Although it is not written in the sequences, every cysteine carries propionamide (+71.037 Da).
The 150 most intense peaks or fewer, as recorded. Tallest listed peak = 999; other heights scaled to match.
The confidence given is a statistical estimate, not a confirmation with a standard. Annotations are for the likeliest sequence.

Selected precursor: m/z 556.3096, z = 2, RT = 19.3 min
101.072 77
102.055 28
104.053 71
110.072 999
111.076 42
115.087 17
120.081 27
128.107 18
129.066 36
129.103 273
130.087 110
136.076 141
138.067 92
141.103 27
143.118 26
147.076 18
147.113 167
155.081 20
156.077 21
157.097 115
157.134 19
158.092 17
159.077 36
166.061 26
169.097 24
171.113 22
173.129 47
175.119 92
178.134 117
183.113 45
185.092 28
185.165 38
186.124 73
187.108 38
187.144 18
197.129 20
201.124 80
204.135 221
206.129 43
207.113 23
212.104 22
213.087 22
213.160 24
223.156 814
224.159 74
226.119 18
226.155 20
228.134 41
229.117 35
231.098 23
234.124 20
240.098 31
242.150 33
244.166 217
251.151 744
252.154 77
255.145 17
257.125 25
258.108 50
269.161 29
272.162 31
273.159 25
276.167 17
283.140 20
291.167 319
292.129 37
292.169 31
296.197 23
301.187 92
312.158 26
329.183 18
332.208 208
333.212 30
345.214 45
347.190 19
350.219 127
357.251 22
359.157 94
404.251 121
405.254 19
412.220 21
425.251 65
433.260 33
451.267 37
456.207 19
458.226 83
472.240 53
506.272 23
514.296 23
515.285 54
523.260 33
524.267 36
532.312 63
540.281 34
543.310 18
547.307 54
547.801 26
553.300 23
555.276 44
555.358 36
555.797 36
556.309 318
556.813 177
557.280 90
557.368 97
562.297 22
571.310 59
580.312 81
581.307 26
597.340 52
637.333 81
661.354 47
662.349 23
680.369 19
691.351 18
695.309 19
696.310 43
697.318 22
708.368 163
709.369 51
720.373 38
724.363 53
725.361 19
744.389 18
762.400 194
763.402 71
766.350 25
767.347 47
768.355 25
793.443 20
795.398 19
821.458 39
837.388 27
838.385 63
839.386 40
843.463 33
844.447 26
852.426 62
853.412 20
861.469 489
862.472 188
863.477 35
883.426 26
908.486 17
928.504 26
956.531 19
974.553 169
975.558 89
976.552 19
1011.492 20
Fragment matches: 147.11 [y1], 204.14 [y2], 291.17 [y3], 404.25 [y4], 532.31 [y5], 661.35 [y6], 762.40 [y7], 861.47 [y8], 974.55 [y9], 251.15 [b2], 350.22 [b3], 451.27 [b4], 580.31 [b5], 708.37 [b6], 821.46 [b7], 908.49 [b8], 129.10 [y1-H2O], 130.09 [y1-NH3], 186.12 [y2-H2O], 187.11 [y2-NH3], 273.16 [y3-H2O], 514.30 [y5-H2O], 515.29 [y5-NH3], 744.39 [y7-H2O], 843.46 [y8-H2O], 844.45 [y8-NH3], 332.21 [b3-H2O], 433.26 [b4-H2O], 562.30 [b5-H2O], 223.16 [a2], 680.37 [a6], 547.31 [prec-H2O 2+], 547.80 [prec-NH3 2+], 556.31 [prec 2+], 173.13 [VT-CO internal], 183.11 [VT-H2O internal], 185.17 [LV-CO internal], 201.12 [VT internal], 213.09 [TE-H2O internal], 213.16 [LV internal], 231.10 [TE internal], 240.10 [EQ-H2O internal], 242.15 [QL internal], 258.11 [EQ internal], 329.18 [QLS internal], 359.16 [TEQ internal], 458.23 [VTEQ internal], 472.24 [TEQL internal], 101.07 [Imm-Q], 102.06 [Imm-E], 110.07 [Imm-H], 111.08 [Imm-H 13C], 224.16 [a2 13C], 252.15 [b2 13C], 292.17 [y3 13C], 333.21 [b3-H2O 13C], 405.25 [y4 13C], 556.81 [prec 2+ 13C], 709.37 [b6 13C], 763.40 [y7 13C], 862.47 [y8 13C], 863.48 [y8 13C2], 975.56 [y9 13C]
Top hit: HLVTEQLSGK (confidence 99%)
Modifications: none; Chemical formula: C48H82N14O16; Monoisotopic mass: 1110.6033 Da; Error: +1.2 ppm; Precursor neutral mass: 1110.605 Da; Residues whose order the peaks leave open: none

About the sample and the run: The protease used was trypsin. Instrument for these spectra: Q Exactive.